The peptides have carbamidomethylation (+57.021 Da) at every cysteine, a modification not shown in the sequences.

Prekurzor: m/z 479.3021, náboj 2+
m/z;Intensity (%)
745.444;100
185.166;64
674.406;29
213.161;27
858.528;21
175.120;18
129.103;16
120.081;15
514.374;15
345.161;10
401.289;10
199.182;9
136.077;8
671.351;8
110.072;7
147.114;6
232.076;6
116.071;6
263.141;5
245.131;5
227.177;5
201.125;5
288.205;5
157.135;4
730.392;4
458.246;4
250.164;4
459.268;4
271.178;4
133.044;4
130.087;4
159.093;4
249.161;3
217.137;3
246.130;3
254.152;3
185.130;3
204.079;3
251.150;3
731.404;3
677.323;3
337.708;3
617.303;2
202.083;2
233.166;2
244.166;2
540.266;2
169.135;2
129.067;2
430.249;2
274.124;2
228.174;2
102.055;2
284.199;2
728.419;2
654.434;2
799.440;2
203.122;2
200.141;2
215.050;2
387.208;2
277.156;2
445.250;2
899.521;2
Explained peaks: 175.120 y(1) +R | 288.205 y(2) +I | 401.289 y(3) +I | 514.374 y(4) +L | 674.406 y(5) +C | 337.708 y(5)^2 | 745.444 y(6) +A | 858.528 y(7) +L | 213.161 b(2) +VL | 284.199 b(3) +A | 271.178 y(2)-NH3 | 728.419 y(6)-NH3 | 185.166 a(2) | 157.135 int. LA-CO | 185.130 int. LA | 199.182 int. LI-CO | 204.079 int. AC-CO | 227.177 int. LI | 232.076 int. AC | 246.130 int. CL-CO | 274.124 int. CL | 345.161 int. LAC | 387.208 int. CLI | 458.246 int. LACL | 133.044 Imm-C(cam)
Matches:
- VLACLIIR, 0.99
Elemental formula: C43H80N12O10S; Calculated monoisotopic mass: 956.5841 Da; Precursor error: +5.8 ppm; Bonds covered: 7 of 7; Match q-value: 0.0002; Protein: DNA repair protein RAD50 (A0A8R2LWW5); Protein positions: 1206-1213; Taxon: Bombyx mori; Order not shown by the fragments: none

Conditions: Sample organism: Bombyx mori. Sample details: material: whole animal; time: egg, freshly laid (white); stage: egg. The digest was prepared with trypsin. Mass spectrometer Orbitrap Exploris 480, fragmentation HCD.